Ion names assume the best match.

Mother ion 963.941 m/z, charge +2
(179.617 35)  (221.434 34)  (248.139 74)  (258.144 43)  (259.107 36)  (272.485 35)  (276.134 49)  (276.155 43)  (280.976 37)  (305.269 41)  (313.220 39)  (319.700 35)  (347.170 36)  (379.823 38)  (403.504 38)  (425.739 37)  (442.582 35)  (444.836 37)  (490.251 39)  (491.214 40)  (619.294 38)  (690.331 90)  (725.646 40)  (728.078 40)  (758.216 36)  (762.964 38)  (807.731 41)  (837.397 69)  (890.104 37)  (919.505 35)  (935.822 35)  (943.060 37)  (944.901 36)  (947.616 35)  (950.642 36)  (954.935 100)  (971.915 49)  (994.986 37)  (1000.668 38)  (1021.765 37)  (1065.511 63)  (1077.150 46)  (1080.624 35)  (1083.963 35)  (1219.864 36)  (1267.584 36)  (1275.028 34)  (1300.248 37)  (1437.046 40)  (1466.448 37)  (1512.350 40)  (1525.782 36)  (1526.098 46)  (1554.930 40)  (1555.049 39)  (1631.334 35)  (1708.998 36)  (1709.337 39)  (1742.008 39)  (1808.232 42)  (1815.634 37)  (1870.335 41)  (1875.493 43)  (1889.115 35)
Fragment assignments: 954.935 p-H2O++, 690.331 y6, 248.139 a2, 837.397 y7, 1065.511 y9, 276.134 b2, 276.155 y2, 258.144 y2-H2O, 490.251 y4, 619.294 y5, 347.170 b3, 259.107 b2-NH3
Proposed sequence: QFASQDNADLFAEDVEK
Chance of being right: 98%
Molecular formula: C83H123N21O32
Calculated monoisotopic mass: 1925.8643 Da
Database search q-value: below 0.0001
Source protein: Uncharacterized protein (CHLRE_03g146487v5, A8J2W2)
Protein's organism: Chlamydomonas reinhardtii
Precursor neutral mass: 1925.867 Da

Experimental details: This one is from Chlamydomonas reinhardtii. Experimental condition: material: soluble secretome of mating gametes; extract: SDS-PAGE gel slice, tryptic digest. Digestion enzyme: trypsin. The spectra were recorded on Orbitrap Fusion.